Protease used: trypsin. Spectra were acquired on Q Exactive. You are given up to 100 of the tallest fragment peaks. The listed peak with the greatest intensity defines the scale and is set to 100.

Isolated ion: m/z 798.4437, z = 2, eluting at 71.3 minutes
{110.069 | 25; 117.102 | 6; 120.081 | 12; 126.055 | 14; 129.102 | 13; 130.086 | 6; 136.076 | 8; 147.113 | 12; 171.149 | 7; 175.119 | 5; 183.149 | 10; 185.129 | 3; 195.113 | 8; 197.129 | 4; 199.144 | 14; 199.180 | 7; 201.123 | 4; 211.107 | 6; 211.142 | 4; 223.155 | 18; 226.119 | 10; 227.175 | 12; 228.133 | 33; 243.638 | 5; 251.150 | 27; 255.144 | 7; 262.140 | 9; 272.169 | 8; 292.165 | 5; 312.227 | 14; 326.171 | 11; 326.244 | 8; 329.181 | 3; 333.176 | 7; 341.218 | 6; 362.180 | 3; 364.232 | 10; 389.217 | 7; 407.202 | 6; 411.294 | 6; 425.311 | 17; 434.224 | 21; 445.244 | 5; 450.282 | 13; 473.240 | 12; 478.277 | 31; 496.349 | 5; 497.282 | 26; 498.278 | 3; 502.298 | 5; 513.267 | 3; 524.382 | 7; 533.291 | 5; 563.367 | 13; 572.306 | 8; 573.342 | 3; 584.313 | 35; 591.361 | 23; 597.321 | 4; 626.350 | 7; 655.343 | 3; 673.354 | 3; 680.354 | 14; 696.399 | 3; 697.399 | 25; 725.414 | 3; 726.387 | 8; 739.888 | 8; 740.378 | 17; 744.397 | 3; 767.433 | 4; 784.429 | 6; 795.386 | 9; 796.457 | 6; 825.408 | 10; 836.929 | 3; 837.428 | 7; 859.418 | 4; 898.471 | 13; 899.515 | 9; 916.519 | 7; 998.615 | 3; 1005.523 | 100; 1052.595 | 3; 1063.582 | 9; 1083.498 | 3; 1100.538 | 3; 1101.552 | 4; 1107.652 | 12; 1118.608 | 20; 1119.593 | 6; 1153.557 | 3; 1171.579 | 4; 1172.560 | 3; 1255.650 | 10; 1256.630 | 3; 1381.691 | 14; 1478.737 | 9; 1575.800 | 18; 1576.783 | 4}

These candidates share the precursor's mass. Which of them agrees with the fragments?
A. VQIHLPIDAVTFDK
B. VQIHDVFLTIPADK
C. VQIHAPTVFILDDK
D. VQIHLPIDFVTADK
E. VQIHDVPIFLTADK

VQIHLPIDFVTADK, option D.

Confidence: confident, 99%
Explained peaks: 147.113 y1, 262.140 y2, 333.176 y3, 434.224 y4, 533.291 y5, 680.354 y6, 795.386 y7, 1005.523 y9, 1118.608 y10, 1255.650 y11, 228.133 b2, 341.218 b3, 478.277 b4, 591.361 b5, 916.519 b8, 1063.582 b9, 129.102 y1-H2O, 130.086 y1-NH3, 211.107 b2-NH3, 573.342 b5-H2O, 450.282 a4, 563.367 a5, 326.171 internal PID, 364.232 internal IHL, 473.240 internal PIDF, 572.306 internal PIDFV, 673.354 internal PIDFVT, 110.069 Imm-H, 120.081 Imm-F